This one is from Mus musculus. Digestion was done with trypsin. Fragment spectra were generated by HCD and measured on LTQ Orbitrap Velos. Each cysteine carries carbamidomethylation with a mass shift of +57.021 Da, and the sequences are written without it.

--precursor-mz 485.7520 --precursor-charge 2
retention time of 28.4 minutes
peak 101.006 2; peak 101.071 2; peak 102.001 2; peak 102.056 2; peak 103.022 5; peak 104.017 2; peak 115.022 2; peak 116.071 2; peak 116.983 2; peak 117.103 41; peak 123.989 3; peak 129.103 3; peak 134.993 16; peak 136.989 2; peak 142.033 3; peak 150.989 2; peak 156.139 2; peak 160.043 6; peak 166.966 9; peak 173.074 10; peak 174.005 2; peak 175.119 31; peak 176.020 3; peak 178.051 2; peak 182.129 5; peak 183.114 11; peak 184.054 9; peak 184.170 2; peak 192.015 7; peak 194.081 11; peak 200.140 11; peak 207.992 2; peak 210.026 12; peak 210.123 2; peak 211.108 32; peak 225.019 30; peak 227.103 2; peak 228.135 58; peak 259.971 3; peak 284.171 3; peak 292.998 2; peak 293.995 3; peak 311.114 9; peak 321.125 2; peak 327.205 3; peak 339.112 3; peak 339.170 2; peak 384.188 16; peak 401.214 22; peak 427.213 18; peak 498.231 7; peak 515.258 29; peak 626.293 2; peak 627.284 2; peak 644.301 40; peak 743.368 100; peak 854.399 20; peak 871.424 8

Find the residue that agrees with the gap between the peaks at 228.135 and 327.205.
The observed gap, 99.070, agrees with the residue mass of valine (V), 99.068.

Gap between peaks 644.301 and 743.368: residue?
The distance between the peaks is 99.067, which fits the residue mass of valine (V), 99.068.

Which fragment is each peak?
y1 +R at 175.119 | y3 +PE at 401.214 | y4 +N at 515.258 | y5 +E at 644.301 | y6 +V at 743.368 | y7 +Q at 871.424 | b2 +VQ at 228.135 | b3 +V at 327.205 | y3-NH3 at 384.188 | y4-NH3 at 498.231 | y5-H2O at 626.293 | y7-NH3 at 854.399 | y7-H2O 2+ at 427.213 | b2-H2O at 210.123 | b2-NH3 at 211.108 | a2 at 200.140 | internal-PE at 227.103 | imm Q at 101.071 | imm E at 102.056

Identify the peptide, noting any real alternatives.
VQVENPER (0.99)

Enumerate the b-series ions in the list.
b2 and b3.